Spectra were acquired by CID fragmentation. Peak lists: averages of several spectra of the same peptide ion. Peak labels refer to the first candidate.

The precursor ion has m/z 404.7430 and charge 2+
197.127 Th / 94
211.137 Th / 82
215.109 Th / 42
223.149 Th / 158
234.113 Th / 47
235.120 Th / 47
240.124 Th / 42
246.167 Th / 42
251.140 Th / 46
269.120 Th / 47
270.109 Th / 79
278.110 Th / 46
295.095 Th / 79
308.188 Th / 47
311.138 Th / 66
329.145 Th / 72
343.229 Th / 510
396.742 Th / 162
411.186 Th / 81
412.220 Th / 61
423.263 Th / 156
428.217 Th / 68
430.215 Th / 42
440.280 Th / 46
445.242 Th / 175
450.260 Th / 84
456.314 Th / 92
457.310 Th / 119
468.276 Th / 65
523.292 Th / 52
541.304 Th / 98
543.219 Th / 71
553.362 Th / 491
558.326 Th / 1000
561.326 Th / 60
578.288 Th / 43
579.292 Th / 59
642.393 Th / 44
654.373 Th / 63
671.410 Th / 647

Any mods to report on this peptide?
No, none.

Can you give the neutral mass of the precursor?
Take the m/z, subtract 1.00728, multiply what remains by 2, and you get 807.471 Da.

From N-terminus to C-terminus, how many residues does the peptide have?
Number of residues: 7.

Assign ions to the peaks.
ion	m/z
y2-NH3	215.109
a2	223.149
y3-NH3	329.145
y4-NH3	428.217
internal ILVN	440.280
y4	445.242
y5-NH3	541.304
y5	558.326
y6-NH3	654.373
y6	671.410

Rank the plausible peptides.
HILVNGR
Confidence in the match: very high, 98%

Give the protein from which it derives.
Small ribosomal subunit protein uS4c (rps4, P02355), residues 115 to 121.

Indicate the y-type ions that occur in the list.
y4, y5 and y6.

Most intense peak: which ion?
m/z 558.326 represents y5, namely the last 5 residues (LVNGR), charge 1+.

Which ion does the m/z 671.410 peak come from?
It is y6 at m/z 671.410: the last 6 residues (ILVNGR), charge 1+.